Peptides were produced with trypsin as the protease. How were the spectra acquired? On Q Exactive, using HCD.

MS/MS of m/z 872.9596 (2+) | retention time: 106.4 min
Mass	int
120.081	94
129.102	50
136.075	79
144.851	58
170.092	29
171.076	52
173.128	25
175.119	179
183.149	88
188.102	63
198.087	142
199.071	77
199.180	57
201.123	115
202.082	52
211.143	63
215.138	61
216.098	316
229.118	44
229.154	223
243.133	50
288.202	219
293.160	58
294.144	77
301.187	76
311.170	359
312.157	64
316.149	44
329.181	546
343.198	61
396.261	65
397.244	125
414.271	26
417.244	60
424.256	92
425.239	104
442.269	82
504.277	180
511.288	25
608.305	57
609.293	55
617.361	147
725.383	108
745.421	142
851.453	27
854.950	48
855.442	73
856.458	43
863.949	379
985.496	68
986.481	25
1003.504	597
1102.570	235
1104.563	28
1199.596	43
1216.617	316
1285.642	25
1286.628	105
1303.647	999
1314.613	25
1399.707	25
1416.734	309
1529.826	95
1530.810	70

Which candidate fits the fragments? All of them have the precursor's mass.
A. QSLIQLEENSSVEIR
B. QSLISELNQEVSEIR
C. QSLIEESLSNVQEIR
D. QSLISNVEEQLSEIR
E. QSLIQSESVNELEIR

D. How many b and y ions match? 9 for A, 11 for B, 9 for C, 15 for D and 9 for E.

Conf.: 0.99
Labelled peaks: 173.128 -> SL-CO internal, 175.119 -> y1+, 188.102 -> a2+, 198.087 -> b2-H2O+, 199.071 -> b2-NH3+, 201.123 -> SL internal, 202.082 -> SN internal, 215.138 -> EI-CO internal, 216.098 -> b2+, 229.118 -> VE internal, 243.133 -> EI internal, 288.202 -> y2+, 301.187 -> a3+, 311.170 -> b3-H2O+, 312.157 -> b3-NH3+, 329.181 -> b3+, 414.271 -> a4+, 417.244 -> y3+, 424.256 -> b4-H2O+, 425.239 -> b4-NH3+, 442.269 -> b4+, 504.277 -> y4+, 511.288 -> b5-H2O+, 617.361 -> y5+, 725.383 -> b7-NH3+, 745.421 -> y6+, 856.458 -> y7-H2O+, 863.949 -> parent-H2O++, 985.496 -> y8-H2O+, 986.481 -> y8-NH3+, 1003.504 -> y8+, 1102.570 -> y9+, 1199.596 -> y10-NH3+, 1216.617 -> y10+, 1285.642 -> y11-H2O+, 1286.628 -> y11-NH3+, 1303.647 -> y11+, 1399.707 -> y12-NH3+, 1416.734 -> y12+, 1529.826 -> y13+